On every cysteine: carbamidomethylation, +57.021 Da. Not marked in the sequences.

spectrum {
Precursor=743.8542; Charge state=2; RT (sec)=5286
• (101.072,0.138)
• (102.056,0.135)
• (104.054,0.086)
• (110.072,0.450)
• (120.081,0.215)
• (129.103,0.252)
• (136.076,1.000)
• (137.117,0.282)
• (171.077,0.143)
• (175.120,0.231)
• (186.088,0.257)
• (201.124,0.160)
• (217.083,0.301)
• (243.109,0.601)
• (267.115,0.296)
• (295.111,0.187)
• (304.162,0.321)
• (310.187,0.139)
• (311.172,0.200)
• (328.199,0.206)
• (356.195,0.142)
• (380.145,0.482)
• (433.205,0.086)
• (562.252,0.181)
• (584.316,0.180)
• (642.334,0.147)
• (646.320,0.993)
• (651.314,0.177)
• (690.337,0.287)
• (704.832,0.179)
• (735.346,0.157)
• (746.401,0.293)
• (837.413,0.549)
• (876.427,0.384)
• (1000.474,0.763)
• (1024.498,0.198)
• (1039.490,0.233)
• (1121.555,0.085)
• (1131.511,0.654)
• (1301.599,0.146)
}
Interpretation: ANGLMYFKEEER
Reliability: firm
Other possibilities: none
PTMs: none
Mass error: +1.1 ppm
Intensity explained: 55%
From protein: Frizzled-7 (FZD7, O75084)
Position in protein: 239-250
Fragment annotation: {"immonium E": 102.056, "immonium M": 104.054, "immonium F": 120.081, "immonium Y": 136.076, "y1": 175.120, "b2": 186.088, "b3": 243.109, "int. MY-28": 267.115, "int. MY": 295.111, "y2": 304.162, "a4": 328.199, "b4": 356.195, "y3": 433.205, "y4": 562.252, "y10(2+)": 651.314, "y5": 690.337, "precursor-17(2+)": 735.346, "y6": 837.413, "y7": 1000.474, "y8": 1131.511}

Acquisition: Origin (species): Homo sapiens. Recorded for this sample: material: cultured cells; method: SILAC triplex (light, medium, heavy), Q Exactive HCD DDA; mixed cell types: embryonic stem cells, embryonic stem cell-derived MSC, bone marrow-derived MSC; extract: cytosolic protein fraction; fraction: 3. Proteins were subjected to digestion with trypsin. These are HCD spectra.